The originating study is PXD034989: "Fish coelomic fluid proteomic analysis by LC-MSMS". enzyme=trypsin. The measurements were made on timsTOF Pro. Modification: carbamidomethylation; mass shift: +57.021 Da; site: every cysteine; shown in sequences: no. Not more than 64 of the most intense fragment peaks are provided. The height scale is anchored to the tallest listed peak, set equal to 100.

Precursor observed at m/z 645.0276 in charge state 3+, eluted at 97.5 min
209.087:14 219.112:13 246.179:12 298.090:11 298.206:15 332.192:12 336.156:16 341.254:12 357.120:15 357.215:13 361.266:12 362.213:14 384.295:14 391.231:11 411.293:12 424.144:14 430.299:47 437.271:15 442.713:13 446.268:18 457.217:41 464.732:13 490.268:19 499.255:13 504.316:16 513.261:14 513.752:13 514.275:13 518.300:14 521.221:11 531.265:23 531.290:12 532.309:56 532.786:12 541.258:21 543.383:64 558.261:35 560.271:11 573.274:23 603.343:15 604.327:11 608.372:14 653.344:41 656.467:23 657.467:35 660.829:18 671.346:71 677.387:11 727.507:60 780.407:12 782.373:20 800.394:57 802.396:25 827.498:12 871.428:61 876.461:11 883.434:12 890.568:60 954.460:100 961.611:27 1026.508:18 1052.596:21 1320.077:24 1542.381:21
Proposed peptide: GHVYTLEATAYALLALVK (confidence 99%)
Modifications: none
Calculated mass: 1932.0720 Da
Mass error: -5.7 ppm
Bond coverage: 12 of 17
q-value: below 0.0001
Observed mass: 1932.061 Da
Residues the ladder does not order: G1-Y4, A15-L16, V17-K18
Peak annotations:
- 246.179: y2
- 336.156: internal-TAY
- 341.254: y3-H2O
- 411.293: internal-LLAL
- 430.299: y4
- 437.271: y8-NH3^2
- 457.217: b4
- 513.261: b10-H2O^2
- 543.383: y5
- 558.261: b5
- 653.344: b6-H2O
- 656.467: y6
- 671.346: b6
- 727.507: y7
- 782.373: b7-H2O
- 800.394: b7
- 871.428: b8
- 890.568: y8
- 954.460: b9-H2O
- 961.611: y9